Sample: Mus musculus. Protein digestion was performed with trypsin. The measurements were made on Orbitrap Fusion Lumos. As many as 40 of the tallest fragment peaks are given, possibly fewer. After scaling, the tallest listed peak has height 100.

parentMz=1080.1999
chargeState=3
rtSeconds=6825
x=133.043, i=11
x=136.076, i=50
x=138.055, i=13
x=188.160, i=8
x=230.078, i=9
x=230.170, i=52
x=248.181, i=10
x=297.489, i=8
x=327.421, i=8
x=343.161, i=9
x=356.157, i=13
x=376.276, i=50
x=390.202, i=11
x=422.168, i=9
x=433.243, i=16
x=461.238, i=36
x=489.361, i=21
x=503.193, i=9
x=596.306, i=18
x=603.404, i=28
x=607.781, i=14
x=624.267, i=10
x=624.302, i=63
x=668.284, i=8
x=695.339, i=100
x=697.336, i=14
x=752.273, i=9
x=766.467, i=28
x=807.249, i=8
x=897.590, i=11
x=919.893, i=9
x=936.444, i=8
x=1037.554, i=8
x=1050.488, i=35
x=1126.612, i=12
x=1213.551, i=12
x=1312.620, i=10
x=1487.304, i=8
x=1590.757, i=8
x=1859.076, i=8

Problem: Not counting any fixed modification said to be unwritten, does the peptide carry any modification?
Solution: Yes, report a TMT 6/10/11-plex tag on the N-terminus, carbamidomethylation on C1, carbamidomethylation on C12, carbamidomethylation on C19 and a TMT 6/10/11-plex tag on K25.

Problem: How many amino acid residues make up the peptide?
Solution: Residue count: 25.

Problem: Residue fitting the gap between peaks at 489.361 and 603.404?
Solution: That is a gap of 114.043, so it matches asparagine (N) (residue mass 114.043).

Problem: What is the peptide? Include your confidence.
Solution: {"[+229.1629]-C[+57.0215]AYAPSGNYVAC[+57.0215]GGLDNIC[+57.0215]SIYNLK[+229.1629]": "high"}

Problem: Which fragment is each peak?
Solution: b4 at 695.339 | b3 at 624.302 | tag ion at 230.170 | immonium Y at 136.076 | y1 at 376.276 | b2 at 461.238 | b8 at 1050.488 | y4 at 766.467 | y3 at 603.404 | y2 at 489.361 | a3 at 596.306 | a2 at 433.243 | internal PSGN at 356.157 | b9 at 1213.551 | y7 at 1126.612 | b1 at 390.202 | immonium C(cam) at 133.043 | b10 at 1312.620 | internal SGNY at 422.168 | internal DN at 230.078 | internal DNIC[+57.0215] at 503.193 | internal LDN at 343.161 | b7 at 936.444

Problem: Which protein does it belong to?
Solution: Guanine nucleotide-binding protein subunit beta-4 (Gnb4, P29387), residues 103 to 127; it is shared, with other genes numbering 1.

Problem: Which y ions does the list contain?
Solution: y1, y2, y3, y4 and y7.